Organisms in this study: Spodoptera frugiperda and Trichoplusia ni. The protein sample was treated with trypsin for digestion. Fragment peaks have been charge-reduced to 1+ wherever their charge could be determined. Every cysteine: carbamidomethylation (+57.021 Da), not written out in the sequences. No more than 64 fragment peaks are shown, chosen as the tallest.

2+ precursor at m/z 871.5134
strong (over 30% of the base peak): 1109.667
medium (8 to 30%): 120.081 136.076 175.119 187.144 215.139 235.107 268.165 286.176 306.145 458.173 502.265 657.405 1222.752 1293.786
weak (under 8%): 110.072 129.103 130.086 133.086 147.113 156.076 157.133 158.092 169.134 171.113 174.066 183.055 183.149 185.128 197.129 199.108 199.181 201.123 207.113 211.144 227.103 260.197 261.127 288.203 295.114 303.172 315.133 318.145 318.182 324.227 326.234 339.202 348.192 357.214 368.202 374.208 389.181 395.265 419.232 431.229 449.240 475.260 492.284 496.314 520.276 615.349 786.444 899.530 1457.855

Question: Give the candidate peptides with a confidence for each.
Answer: TLAYALPIIEGLQAIR (confidence 99%)

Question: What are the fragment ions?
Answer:
y10 1109.667
b2 215.139
immonium Y 136.076
b3 286.176
a2 187.144
y6 657.405
y1 175.119
y11 1222.752
y12 1293.786
AY internal 235.107
b5-H2O 502.265
AYA internal 306.145
b3-H2O 268.165
LP-CO internal 183.149
y7 786.444
y8 899.530
LP internal 211.144
b4-H2O 431.229
b5 520.276
ALPI internal 395.265
LA internal 185.128
AY-CO internal 207.113
GL internal 171.113
b2-H2O 197.129
LAY internal 348.192
y1-NH3 158.092
LPI internal 324.227
y2 288.203
b6-H2O 615.349
a5 492.284
LA-CO internal 157.133
LAYA internal 419.232
b4 449.240